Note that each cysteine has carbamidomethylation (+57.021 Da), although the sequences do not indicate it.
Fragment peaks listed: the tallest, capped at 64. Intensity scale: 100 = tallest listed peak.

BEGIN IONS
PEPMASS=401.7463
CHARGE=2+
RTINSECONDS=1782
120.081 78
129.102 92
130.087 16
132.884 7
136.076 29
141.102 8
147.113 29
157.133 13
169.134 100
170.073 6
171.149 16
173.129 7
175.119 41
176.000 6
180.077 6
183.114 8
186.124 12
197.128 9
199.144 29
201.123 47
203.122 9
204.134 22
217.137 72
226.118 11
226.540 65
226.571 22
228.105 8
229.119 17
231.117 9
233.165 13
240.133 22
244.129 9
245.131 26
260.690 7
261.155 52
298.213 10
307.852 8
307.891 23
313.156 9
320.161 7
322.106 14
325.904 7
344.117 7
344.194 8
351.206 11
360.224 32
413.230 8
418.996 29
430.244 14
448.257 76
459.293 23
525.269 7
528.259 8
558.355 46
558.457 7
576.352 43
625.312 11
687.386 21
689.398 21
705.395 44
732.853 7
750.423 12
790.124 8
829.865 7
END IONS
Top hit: LMVVVNK (99%)
Formula: C36H67N9O9S | Calculated monoisotopic mass: 801.4782 Da | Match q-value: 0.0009 | Observed mass: 801.478 Da
Peak annotations:
y1	147.113
y2	261.155
y3	360.224
y4	459.293
y5	558.355
y6	689.398
b2	245.131
b3	344.194
y1-18	129.102
y1-17	130.087
y2-17	244.129
a2	217.137
internal-VVV	298.213

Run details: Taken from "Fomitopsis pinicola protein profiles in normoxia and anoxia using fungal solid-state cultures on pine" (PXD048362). Sample organism: Fomitopsis pinicola. The protease used was trypsin. Instrument of acquisition: Orbitrap Exploris 480.